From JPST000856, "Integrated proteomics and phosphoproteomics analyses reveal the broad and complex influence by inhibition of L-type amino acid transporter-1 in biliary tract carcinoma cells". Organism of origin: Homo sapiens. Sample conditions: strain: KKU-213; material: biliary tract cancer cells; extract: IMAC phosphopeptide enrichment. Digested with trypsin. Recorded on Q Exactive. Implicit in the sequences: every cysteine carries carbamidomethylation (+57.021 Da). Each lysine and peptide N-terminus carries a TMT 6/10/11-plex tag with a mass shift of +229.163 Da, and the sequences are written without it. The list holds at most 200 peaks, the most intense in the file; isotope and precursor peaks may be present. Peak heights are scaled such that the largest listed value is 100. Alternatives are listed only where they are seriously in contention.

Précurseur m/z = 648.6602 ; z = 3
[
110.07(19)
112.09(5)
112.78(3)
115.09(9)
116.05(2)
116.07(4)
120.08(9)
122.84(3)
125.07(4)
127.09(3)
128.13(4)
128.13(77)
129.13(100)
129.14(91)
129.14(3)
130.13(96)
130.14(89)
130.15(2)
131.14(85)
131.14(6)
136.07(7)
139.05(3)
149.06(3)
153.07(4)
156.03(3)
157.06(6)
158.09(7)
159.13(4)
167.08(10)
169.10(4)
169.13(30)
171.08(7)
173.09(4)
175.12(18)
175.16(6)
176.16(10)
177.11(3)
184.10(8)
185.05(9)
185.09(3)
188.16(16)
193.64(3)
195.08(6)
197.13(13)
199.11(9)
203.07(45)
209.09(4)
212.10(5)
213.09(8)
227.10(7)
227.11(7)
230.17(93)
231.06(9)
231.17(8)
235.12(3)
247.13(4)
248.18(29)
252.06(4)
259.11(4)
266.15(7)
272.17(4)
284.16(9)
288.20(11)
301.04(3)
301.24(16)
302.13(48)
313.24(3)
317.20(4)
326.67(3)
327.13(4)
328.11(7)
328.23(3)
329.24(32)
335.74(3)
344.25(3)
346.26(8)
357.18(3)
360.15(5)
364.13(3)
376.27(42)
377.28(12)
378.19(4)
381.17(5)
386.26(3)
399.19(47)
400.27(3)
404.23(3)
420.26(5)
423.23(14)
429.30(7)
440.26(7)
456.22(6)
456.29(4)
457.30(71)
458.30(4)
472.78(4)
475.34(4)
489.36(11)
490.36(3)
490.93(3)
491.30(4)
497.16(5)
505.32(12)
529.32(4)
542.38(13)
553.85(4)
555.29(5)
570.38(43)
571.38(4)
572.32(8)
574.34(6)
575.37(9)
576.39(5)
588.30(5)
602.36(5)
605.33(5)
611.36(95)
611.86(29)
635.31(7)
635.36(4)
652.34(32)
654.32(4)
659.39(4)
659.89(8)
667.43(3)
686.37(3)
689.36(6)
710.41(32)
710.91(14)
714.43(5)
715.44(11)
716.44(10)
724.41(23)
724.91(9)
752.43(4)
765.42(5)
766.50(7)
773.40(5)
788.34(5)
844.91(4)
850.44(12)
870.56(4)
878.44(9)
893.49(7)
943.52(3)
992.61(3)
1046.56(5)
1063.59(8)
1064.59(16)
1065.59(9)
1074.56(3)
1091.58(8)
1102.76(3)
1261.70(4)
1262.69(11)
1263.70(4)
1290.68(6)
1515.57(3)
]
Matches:
#1 VQIPVSRPDPEPVS[+79.9663]D: very strong
PTMs: phosphorylation on S14; Calculated monoisotopic mass: 1942.9604 Da; Mass error: -0.8 ppm; Bonds covered: 10 of 14; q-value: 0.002; Taxon: Homo sapiens; Measured neutral mass: 1942.959 Da; Specificity: one end was not made by the enzyme; Residues the ladder does not order: S6-R7, P8-D9, P12-V13, S14-D15
Annotation:
imm R-NH3: 112.09
tag reporter: 128.13
tag reporter: 128.13
tag reporter: 129.13
tag reporter: 129.14
tag reporter: 129.14
tag reporter: 130.13
tag reporter: 130.14
tag reporter: 130.15
tag reporter: 131.14
tag reporter: 131.14
y2-H3PO4: 203.07
whole tag: 230.17
whole tag isotope: 231.17
int PVS-H2O: 266.15
int PVS: 284.16
y2: 301.04
a1: 301.24
y3-H3PO4: 302.13
b1: 329.24
int PVS[+79.9663]: 364.13
y4-H3PO4: 399.19
a2: 429.30
int PVSR: 440.26
int SRPD: 456.22
b2: 457.30
b2 isotope: 458.30
y4: 497.16
b7++: 505.32
a3: 542.38
b3: 570.38
b3 isotope: 571.38
b9-H2O++: 602.36
b9++: 611.36
b9++ isotope: 611.86
int PVSRPD: 652.34
b10++: 659.89
b4: 667.43
b11++: 724.41
b11++ isotope: 724.91
b5: 766.50
b7-NH3: 992.61